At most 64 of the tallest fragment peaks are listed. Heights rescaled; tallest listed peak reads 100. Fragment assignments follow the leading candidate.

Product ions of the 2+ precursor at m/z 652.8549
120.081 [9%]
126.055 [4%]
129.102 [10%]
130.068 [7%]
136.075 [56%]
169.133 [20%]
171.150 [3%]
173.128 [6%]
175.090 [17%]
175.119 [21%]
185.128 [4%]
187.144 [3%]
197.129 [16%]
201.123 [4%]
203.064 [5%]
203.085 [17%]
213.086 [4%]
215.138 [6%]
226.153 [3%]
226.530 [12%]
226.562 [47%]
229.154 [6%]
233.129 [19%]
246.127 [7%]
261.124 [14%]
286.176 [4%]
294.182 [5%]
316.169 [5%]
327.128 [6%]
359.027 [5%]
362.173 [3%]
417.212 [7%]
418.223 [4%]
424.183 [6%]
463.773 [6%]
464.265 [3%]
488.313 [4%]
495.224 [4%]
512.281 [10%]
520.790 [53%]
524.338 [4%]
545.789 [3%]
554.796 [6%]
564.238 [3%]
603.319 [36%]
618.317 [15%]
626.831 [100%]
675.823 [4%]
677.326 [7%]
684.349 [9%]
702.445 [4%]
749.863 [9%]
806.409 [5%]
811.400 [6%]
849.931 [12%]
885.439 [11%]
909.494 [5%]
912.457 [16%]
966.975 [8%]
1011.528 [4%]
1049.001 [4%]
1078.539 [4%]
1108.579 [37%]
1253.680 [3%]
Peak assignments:
| m/z | ion |
|---|---|
| 175.12 | y1 +R |
| 912.46 | y8 |
| 1011.53 | y9 +V |
| 1108.58 | y10 +P |
| 554.80 | y10^2 |
| 603.32 | y11^2 +P |
| 197.13 | b2 +VP |
| 294.18 | b3 +P |
| 545.79 | y10-18^2 |
| 169.13 | a2 |
| 120.08 | imm F |
Best match: VPPVTFTGSIMR (prob. 99%)
Monoisotopic mass: 1303.6958 Da; Precursor mass error: -0.5 ppm; Matched intensity: 23%; Cleavages seen: 5 of 11; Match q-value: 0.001; Organism: Fervidobacterium changbaicum; Precursor neutral mass: 1303.695 Da

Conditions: Species sampled: Fervidobacterium changbaicum. Sample details: strain: CBS-1; genome: CP026721. Enzyme: trypsin. What were the spectra measured on? Orbitrap Exploris 480.